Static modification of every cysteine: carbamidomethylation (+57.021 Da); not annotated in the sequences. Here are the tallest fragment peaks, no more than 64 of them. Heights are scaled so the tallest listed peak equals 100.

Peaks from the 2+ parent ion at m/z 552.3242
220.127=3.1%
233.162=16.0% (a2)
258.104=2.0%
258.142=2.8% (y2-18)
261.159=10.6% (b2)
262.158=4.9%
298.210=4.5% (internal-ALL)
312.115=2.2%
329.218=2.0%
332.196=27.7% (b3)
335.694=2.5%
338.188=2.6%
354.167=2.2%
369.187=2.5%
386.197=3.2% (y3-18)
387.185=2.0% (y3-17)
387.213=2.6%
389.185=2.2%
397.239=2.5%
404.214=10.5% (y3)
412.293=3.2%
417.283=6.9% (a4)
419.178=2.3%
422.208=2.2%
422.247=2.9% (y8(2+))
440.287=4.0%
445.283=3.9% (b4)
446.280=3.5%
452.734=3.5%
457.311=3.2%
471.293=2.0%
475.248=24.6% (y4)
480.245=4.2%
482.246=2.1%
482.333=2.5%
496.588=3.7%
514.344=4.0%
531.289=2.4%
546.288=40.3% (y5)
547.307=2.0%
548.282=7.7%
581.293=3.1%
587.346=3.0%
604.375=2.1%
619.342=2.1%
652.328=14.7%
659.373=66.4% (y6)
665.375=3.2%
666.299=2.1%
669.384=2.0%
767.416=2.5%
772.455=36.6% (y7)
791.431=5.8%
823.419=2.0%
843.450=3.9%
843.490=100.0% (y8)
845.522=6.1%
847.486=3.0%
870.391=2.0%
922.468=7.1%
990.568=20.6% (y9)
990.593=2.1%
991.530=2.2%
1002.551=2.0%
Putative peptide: IFALLAAQEK
Confidence: 99%
Alternative assignments: none close
Calculated mass: 1102.6386 Da
Intensity explained: 71%
Protein: UTP--glucose-1-phosphate uridylyltransferase (CCNA_03752, A0A0H3CCD6)
Neutral mass: 1102.634 Da
Cleavage: one end was not made by the enzyme
Order not shown by the fragments: Q8-K10

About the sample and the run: Biological source: Caulobacter vibrioides NA1000. Sample details: strain: NA1000; medium: PYE. Protease used: trypsin. These spectra were measured on timsTOF Pro.